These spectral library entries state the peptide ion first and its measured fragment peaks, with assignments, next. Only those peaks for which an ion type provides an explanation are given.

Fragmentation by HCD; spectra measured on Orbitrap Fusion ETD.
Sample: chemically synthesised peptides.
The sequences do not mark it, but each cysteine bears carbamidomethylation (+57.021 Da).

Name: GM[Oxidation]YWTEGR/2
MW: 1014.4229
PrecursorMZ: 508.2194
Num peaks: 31
102.055 1 immonium E
136.076 9 immonium Y
141.066 15 b2-CH4SO
158.092 1 y1-NH3
159.092 2 immonium W
175.119 4 y1
205.064 52 b2
215.113 2 y2-NH3
231.098 2 TE internal
232.140 16 y2
304.128 5 b3-CH4SO
322.155 6 YW-CO internal
340.131 2 a3
350.151 4 YW internal
361.183 10 y3
368.127 13 b3
397.184 2 y6-H2O^2
406.188 2 y6^2
445.200 3 y4-NH3
447.707 2 y7-CH4SO^2
462.230 52 y4
476.220 20 parent-CH4SO^2
479.711 2 y7^2
526.213 3 a4
554.208 1 b4
630.297 3 y5-H2O
631.288 3 y5-NH3
648.310 58 y5
793.360 3 y6-H2O
794.352 3 y6-NH3
811.373 100 y6
Estimated probability: 0.99

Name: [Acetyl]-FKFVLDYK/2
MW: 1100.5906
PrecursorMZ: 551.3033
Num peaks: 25
120.081 16 immonium F
129.103 100 y1-H2O
130.086 4 y1-NH3
136.076 8 immonium Y
147.113 23 y1
162.091 13 a1
190.086 3 b1
247.143 3 FV internal
292.166 8 y2-H2O
310.176 77 y2
318.181 3 b2
425.203 9 y3
437.253 4 a3
447.239 10 b3-H2O
456.765 22 y7^2
465.250 15 b3
475.257 3 FVLD internal
538.287 18 y4
564.320 8 b4
637.355 24 y5
677.402 3 b5
766.410 4 y6-H2O
784.424 65 y6
792.433 12 b6
912.519 11 y7
Estimated probability: 0.90